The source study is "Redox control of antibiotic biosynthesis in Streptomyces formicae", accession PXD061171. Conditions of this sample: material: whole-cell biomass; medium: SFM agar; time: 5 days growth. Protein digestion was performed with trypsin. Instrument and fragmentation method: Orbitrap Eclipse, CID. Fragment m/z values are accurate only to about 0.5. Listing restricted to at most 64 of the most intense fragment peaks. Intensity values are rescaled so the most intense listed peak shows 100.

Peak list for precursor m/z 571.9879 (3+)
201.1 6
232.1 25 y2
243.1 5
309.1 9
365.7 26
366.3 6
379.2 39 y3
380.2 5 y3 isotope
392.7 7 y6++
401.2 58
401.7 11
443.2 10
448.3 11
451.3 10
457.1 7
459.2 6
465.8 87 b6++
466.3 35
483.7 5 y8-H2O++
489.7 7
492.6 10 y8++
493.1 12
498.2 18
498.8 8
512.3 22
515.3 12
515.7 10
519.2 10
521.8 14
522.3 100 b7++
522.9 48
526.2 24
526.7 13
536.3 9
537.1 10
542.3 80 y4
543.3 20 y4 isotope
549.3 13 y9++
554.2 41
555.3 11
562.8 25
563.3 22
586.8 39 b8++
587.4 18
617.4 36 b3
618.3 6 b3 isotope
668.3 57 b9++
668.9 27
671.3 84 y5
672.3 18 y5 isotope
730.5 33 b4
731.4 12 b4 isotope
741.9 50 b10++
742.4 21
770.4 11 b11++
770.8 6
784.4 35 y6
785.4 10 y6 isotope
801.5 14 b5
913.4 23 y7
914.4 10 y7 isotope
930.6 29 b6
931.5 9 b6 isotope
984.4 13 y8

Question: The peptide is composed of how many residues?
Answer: 12 amino acid residues.

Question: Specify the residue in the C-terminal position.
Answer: R = arginine.

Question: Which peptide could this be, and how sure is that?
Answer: [TMTpro]-QLAIAELEYFGR
Estimated confidence: 0.99
Lower-ranked matches: n/a